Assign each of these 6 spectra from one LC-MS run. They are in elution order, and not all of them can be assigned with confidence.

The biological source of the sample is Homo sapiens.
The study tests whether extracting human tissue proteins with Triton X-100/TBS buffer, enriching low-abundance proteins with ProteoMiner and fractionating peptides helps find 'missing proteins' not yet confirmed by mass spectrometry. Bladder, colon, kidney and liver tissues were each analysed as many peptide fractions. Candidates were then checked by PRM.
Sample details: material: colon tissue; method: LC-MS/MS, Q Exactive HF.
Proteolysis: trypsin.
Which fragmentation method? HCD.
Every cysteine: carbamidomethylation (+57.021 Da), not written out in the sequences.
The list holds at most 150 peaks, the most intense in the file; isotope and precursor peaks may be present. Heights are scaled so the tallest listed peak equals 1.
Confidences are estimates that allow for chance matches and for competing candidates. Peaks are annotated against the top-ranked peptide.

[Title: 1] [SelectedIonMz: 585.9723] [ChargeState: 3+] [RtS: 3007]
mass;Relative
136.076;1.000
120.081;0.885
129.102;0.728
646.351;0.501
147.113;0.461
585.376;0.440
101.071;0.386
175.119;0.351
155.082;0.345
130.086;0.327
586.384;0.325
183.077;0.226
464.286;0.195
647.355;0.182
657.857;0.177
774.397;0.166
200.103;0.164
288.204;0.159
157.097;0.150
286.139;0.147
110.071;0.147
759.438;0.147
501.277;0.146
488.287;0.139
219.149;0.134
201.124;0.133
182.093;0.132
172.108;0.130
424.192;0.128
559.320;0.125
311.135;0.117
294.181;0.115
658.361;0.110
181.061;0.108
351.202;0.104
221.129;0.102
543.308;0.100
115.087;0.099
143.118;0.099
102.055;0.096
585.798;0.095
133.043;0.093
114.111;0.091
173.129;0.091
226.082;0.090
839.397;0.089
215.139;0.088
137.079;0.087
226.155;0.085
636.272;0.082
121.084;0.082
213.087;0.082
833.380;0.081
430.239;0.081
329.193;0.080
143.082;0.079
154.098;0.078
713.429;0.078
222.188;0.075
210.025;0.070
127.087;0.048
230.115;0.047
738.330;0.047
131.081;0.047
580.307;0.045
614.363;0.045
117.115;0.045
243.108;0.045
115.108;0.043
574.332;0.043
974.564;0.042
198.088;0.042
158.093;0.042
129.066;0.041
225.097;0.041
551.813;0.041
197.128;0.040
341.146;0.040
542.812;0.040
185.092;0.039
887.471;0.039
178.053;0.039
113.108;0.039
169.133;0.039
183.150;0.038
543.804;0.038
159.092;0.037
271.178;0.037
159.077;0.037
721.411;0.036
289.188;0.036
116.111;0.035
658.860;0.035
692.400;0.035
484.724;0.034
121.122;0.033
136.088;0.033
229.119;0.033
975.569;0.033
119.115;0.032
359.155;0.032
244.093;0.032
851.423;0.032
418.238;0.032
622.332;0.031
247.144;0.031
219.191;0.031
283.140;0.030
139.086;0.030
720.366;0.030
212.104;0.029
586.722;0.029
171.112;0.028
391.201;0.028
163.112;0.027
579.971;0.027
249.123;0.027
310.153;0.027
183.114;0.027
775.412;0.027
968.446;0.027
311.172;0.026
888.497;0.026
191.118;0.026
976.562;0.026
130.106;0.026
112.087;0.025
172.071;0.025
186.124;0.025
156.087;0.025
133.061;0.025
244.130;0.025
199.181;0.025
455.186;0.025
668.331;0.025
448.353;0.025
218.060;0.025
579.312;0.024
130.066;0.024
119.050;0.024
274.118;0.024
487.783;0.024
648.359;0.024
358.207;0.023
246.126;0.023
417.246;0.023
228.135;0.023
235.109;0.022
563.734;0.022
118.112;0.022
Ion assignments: 147.11 (y1+ +K) | 294.18 (y2+ +F) | 351.20 (y3+ +G) | 464.29 (y4+ +L) | 579.31 (y5+ +D) | 692.40 (y6+ +L) | 974.56 (y9+ +GPK) | 487.78 (y9++) | 551.81 (y10++ +Q) | 657.86 (y12++ +PD) | 200.10 (b2+ +QA) | 129.10 (y1-H2O+) | 130.09 (y1-NH3+) | 542.81 (y10-H2O++) | 543.31 (y10-NH3++) | 182.09 (b2-H2O+) | 183.08 (b2-NH3+) | 310.15 (b3-H2O+) | 311.14 (b3-NH3+) | 424.19 (b4-H2O+) | 636.27 (b6-H2O+) | 101.07 (a1+) | 172.11 (a2+) | 579.97 (prec-H2O+++) | 283.14 (internal QGP) | 286.14 (internal DLG) | 341.15 (internal PDQ) | 455.19 (internal QNPD) | 120.08 (immonium F) | 121.08 (immonium F 13C) | 130.11 (y1-H2O+ 13C) | 580.31 (prec-H2O+++ 13C) | 658.36 (y12++ 13C) | 658.86 (y12++ 13C2) | 975.57 (y9+ 13C)
First choice: QAQNPDQGPKLDLGFK (0.99)
Backbone bonds with an ion: 10 of 15
Residues whose order the peaks leave open: Q1-A2, Q3-N4, P5-D6, G8-K10

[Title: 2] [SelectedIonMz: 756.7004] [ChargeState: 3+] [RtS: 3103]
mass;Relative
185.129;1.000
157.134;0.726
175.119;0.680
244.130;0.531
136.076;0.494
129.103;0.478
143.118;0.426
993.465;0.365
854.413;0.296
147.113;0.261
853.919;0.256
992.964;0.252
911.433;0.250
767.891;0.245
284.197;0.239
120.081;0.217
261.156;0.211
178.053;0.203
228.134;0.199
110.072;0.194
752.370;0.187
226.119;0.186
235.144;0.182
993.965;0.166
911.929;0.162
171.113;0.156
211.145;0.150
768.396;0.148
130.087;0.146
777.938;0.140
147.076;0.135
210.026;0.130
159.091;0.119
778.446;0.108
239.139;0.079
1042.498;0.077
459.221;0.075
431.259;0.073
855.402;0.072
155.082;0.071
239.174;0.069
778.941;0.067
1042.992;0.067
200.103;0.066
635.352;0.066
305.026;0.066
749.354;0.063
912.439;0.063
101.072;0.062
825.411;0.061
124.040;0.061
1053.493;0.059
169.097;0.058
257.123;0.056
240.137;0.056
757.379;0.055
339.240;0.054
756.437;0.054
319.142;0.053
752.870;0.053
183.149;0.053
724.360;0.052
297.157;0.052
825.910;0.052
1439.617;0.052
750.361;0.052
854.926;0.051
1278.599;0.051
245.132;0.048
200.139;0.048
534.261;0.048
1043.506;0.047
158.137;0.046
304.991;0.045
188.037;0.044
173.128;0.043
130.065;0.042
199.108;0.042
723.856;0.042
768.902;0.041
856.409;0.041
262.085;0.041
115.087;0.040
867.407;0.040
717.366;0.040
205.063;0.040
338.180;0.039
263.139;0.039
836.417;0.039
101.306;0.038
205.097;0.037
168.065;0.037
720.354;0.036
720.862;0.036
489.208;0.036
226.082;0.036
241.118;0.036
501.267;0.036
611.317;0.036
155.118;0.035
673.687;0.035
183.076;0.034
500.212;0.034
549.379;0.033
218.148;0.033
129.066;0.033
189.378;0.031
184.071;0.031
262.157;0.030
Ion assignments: 175.12 (y1+ +R) | 855.40 (y7+) | 717.37 (y12++) | 767.89 (y13++ +T) | 825.41 (y14++ +D) | 853.92 (y15++ +G) | 911.43 (y16++ +D) | 992.96 (y17++ +Y) | 1042.50 (y18++ +V) | 185.13 (b2+ +AL) | 284.20 (b3+ +V) | 157.13 (a2+) | 235.14 (internal VY-CO) | 263.14 (internal VY) | 110.07 (immonium H) | 120.08 (immonium F) | 136.08 (immonium Y) | 158.14 (a2+ 13C) | 768.40 (y13++ 13C) | 768.90 (y13++ 13C2) | 825.91 (y14++ 13C) | 854.41 (y15++ 13C) | 856.41 (y7+ 13C) | 911.93 (y16++ 13C) | 912.44 (y16++ 13C2) | 993.47 (y17++ 13C) | 993.97 (y17++ 13C2) | 1042.99 (y18++ 13C)
First choice: ALVYDGDTVSVHRPSFYADR (0.90)
Backbone bonds with an ion: 9 of 19
Residues whose order the peaks leave open: A1-L2, V9-R13, P14-D19

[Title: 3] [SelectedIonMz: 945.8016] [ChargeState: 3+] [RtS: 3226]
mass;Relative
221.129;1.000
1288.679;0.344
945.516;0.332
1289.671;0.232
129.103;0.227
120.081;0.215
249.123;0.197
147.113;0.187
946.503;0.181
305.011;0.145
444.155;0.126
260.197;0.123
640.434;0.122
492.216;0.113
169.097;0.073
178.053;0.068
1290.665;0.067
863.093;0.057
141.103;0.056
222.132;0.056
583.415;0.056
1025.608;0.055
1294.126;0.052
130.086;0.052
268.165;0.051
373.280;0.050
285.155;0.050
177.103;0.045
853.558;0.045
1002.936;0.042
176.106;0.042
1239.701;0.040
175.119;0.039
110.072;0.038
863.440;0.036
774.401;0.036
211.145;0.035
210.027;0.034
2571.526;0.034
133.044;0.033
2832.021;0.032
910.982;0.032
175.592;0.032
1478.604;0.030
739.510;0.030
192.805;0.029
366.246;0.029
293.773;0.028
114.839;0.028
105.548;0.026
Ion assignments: 147.11 (y1+ +K) | 260.20 (y2+ +L) | 373.28 (y3+ +I) | 583.42 (y5+ +PL) | 640.43 (y6+ +G) | 739.51 (y7+ +V) | 853.56 (y8+ +N) | 1025.61 (y10+ +GD) | 249.12 (b2+ +TF) | 129.10 (y1-H2O+) | 130.09 (y1-NH3+) | 221.13 (a2+) | 141.10 (internal PA-CO) | 169.10 (internal PA) | 211.15 (internal PL) | 268.17 (internal GPL) | 444.16 (internal PACD) | 110.07 (immonium H) | 120.08 (immonium F) | 133.04 (immonium C(cam)) | 222.13 (a2+ 13C)
First choice: TFPACDGSHNKHNELTGDNVGPLILK with an M+1 precursor (0.45); else TFPACDGSHNKHN[+0.9840]ELTGDNVGPLILK (0.20); else TFPACDGSHN[+0.9840]KHNELTGDNVGPLILK (0.20)

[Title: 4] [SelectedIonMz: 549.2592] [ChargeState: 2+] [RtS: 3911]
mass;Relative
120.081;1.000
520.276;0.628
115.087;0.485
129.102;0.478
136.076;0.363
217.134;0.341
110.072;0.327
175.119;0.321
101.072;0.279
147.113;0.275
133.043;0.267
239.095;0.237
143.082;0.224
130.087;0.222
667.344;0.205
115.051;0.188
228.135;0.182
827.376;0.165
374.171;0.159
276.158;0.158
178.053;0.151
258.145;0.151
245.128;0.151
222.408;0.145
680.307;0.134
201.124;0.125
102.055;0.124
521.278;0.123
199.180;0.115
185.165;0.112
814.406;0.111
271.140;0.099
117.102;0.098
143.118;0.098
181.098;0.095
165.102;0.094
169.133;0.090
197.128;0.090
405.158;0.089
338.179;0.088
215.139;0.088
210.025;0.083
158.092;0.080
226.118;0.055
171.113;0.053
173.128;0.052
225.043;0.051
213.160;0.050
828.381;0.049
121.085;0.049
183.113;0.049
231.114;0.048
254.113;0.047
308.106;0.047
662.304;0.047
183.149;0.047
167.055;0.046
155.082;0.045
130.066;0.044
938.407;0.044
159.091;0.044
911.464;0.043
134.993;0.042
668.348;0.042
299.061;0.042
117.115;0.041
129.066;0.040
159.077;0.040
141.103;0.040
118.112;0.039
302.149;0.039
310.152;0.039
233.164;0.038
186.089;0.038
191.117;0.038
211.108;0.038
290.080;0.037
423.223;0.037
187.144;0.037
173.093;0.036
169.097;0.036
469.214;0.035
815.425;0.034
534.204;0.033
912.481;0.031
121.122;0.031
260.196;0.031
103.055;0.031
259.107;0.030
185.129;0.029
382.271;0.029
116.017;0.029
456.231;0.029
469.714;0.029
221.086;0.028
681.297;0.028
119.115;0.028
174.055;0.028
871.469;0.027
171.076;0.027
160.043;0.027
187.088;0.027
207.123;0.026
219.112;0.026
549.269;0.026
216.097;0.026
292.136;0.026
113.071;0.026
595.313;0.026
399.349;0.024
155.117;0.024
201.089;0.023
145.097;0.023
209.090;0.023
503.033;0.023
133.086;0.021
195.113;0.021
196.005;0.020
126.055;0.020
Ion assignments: 147.11 (y1+ +K) | 276.16 (y2+ +E) | 423.22 (y3+ +F) | 520.28 (y4+ +P) | 680.31 (y5+ +C) | 827.38 (y6+ +F) | 143.08 (b1+ +[+43.0058]-V) | 271.14 (b2+ +Q) | 129.10 (y1-H2O+) | 130.09 (y1-NH3+) | 258.15 (y2-H2O+) | 662.30 (y5-H2O+) | 938.41 (y7-NH3+) | 469.21 (y7-H2O++) | 254.11 (b2-NH3+) | 115.09 (a1+) | 374.17 (internal PFE) | 405.16 (internal FCP) | 534.20 (internal CPFE) | 101.07 (immonium Q) | 102.06 (immonium E) | 120.08 (immonium F) | 133.04 (immonium C(cam)) | 121.09 (immonium F 13C) | 469.71 (y7-H2O++ 13C) | 521.28 (y4+ 13C) | 828.38 (y6+ 13C)
First choice: [+43.0058]-VQFCPFEK (0.99)
Backbone bonds with an ion: 7 of 7
Residues whose order the peaks leave open: none

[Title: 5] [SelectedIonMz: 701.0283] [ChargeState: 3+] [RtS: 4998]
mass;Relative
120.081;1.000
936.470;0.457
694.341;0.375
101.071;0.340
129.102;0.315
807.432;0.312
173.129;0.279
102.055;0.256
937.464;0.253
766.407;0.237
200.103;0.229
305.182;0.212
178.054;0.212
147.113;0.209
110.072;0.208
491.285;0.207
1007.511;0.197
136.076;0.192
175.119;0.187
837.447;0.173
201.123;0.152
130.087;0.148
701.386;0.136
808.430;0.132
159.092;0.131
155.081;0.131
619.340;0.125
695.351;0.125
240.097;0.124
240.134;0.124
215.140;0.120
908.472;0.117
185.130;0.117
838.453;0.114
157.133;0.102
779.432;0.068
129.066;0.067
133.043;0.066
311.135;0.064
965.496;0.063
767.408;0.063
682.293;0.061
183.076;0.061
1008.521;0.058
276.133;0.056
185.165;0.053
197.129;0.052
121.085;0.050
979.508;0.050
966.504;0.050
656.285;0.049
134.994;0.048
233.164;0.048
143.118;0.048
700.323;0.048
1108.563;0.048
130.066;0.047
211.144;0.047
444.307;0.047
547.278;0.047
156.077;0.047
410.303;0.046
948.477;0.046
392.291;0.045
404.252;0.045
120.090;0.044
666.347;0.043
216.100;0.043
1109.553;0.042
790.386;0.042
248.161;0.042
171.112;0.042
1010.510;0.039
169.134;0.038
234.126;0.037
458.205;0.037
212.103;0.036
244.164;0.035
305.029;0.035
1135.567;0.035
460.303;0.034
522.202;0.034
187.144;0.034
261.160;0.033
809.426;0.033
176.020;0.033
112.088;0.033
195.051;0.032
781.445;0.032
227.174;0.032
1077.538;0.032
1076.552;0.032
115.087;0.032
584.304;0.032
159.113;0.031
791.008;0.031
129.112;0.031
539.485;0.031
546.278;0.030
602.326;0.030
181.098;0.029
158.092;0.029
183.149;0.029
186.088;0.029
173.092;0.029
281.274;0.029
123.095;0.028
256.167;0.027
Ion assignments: 147.11 (y1+ +K) | 248.16 (y2+ +T) | 305.18 (y3+ +G) | 404.25 (y4+ +V) | 491.29 (y5+ +S) | 619.34 (y6+ +Q) | 766.41 (y7+ +F) | 837.45 (y8+ +A) | 965.50 (y9+ +Q) | 547.28 (b4+) | 694.34 (b5+ +F) | 807.43 (b6+ +L) | 936.47 (b7+ +E) | 1007.51 (b8+ +A) | 1135.57 (b9+ +Q) | 129.10 (y1-H2O+) | 130.09 (y1-NH3+) | 948.48 (y9-NH3+) | 1076.55 (y10-NH3+) | 129.11 (a1+) | 666.35 (a5+) | 779.43 (a6+) | 908.47 (a7+) | 979.51 (a8+) | 200.10 (internal AQ) | 233.16 (internal FL-CO) | 261.16 (internal FL) | 276.13 (internal FQ) | 101.07 (immonium Q) | 102.06 (immonium E) | 112.09 (immonium R-NH3) | 120.08 (immonium F) | 159.09 (immonium W) | 121.09 (immonium F 13C) | 767.41 (y7+ 13C) | 808.43 (b6+ 13C) | 838.45 (y8+ 13C) | 966.50 (y9+ 13C) | 1008.52 (b8+ 13C)
First choice: RWFGFLEAQQAFQSVGTK with an M+1 precursor (0.90)
Backbone bonds with an ion: 14 of 17
Residues whose order the peaks leave open: R1-G4

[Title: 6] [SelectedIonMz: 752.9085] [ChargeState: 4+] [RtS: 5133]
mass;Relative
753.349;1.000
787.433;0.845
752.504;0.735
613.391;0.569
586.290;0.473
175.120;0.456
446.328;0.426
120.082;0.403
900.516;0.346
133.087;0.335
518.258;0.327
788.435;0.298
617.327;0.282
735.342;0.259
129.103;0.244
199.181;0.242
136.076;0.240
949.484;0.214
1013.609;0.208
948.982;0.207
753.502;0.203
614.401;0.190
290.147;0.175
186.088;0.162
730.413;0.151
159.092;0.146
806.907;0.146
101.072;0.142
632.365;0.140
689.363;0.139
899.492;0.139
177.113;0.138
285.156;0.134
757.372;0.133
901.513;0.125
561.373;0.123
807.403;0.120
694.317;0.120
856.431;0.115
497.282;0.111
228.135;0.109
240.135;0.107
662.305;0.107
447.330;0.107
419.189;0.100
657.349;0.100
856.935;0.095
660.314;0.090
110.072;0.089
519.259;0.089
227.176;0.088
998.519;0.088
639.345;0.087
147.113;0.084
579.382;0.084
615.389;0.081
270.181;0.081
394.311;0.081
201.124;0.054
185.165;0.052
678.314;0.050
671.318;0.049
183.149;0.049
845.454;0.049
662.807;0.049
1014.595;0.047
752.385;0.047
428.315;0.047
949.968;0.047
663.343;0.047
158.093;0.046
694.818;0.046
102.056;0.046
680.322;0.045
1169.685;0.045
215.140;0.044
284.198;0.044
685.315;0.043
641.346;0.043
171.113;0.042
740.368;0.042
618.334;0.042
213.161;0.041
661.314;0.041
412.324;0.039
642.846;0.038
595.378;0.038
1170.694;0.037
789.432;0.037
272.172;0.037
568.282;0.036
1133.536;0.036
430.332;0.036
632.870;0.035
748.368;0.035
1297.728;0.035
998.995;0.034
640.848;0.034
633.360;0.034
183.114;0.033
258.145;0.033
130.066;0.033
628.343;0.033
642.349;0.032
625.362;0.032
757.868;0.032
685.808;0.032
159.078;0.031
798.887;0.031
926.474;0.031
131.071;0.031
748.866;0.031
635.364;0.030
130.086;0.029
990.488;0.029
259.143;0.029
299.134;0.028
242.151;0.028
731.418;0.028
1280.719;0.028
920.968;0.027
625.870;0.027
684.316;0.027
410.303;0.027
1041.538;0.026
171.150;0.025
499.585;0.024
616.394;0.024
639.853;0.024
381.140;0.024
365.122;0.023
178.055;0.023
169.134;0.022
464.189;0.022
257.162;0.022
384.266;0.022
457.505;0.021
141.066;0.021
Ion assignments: 175.12 (y1+ +R) | 290.15 (y2+ +D) | 419.19 (y3+ +E) | 518.26 (y4+ +V) | 617.33 (y5+ +V) | 730.41 (y6+ +L) | 787.43 (y7+ +G) | 900.52 (y8+ +L) | 1013.61 (y9+ +L) | 1169.69 (y11+ +GV) | 227.18 (b2+ +II) | 1041.54 (b8+) | 757.37 (b13++) | 806.91 (b14++ +V) | 856.43 (b15++ +V) | 948.98 (b17++ +QG) | 998.52 (b18++ +V) | 158.09 (y1-NH3+) | 1280.72 (y12-NH3+) | 169.13 (b3-H2O++) | 748.37 (b13-H2O++) | 199.18 (a2+) | 270.18 (internal GVL) | 284.20 (internal LLG) | 285.16 (internal VQG) | 101.07 (immonium Q) | 102.06 (immonium E) | 110.07 (immonium H) | 136.08 (immonium Y) | 519.26 (y4+ 13C) | 618.33 (y5+ 13C) | 731.42 (y6+ 13C) | 748.87 (b13-H2O++ 13C) | 757.87 (b13++ 13C) | 788.44 (y7+ 13C) | 789.43 (y7+ 13C2) | 807.40 (b14++ 13C) | 856.94 (b15++ 13C) | 901.51 (y8+ 13C) | 949.48 (b17++ 13C) | 1170.69 (y11+ 13C)
First choice: IIKHYQEEGQGTEVVQGVLLGLVVEDR (0.99)
Backbone bonds with an ion: 16 of 26
Residues whose order the peaks leave open: K3-E8, G9-E13